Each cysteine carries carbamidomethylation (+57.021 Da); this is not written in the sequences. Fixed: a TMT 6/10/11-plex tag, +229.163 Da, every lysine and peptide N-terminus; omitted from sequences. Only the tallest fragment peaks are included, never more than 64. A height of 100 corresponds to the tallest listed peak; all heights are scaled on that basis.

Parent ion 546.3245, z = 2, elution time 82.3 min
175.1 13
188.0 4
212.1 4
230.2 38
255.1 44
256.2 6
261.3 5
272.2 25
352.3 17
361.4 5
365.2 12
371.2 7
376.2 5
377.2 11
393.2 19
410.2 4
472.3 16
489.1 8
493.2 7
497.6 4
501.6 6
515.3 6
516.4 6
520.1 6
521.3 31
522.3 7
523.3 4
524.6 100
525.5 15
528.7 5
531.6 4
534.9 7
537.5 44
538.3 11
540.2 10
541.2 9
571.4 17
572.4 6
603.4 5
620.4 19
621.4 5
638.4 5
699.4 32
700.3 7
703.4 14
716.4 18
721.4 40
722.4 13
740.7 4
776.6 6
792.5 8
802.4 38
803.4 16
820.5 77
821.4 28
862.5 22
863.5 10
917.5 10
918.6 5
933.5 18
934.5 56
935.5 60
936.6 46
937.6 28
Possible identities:
#1 YQVTVPR (99%)
Modified residues: only the fixed ones
Precursor error: +0.6 ppm
Matched intensity: 44%
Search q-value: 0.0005
Organism: Homo sapiens
Order not fixed by the main ion series: none
Annotated peaks: 175.1 -> y1, 272.2 -> y2, 371.2 -> y3, 472.3 -> y4, 571.4 -> y5, 699.4 -> y6, 393.2 -> b1, 521.3 -> b2, 620.4 -> b3, 721.4 -> b4, 820.5 -> b5, 917.5 -> b6, 603.4 -> b3-NH3, 703.4 -> b4-H2O, 802.4 -> b5-H2O, 365.2 -> a1, 493.2 -> a2, 792.5 -> a5, 537.5 -> parent-H2O++, 522.3 -> b2 13C, 572.4 -> y5 13C, 621.4 -> b3 13C, 700.3 -> y6 13C, 722.4 -> b4 13C, 821.4 -> b5 13C, 918.6 -> b6 13C

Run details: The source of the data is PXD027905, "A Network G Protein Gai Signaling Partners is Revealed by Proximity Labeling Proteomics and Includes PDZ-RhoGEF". The sample was prepared from Homo sapiens. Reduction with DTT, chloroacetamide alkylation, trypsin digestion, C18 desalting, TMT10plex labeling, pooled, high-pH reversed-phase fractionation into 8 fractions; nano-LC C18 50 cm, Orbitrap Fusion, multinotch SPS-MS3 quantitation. The proteins had been digested by trypsin. Instrument: Orbitrap Fusion, CID. Fragment masses are of low resolution, good to about 0.5 m/z.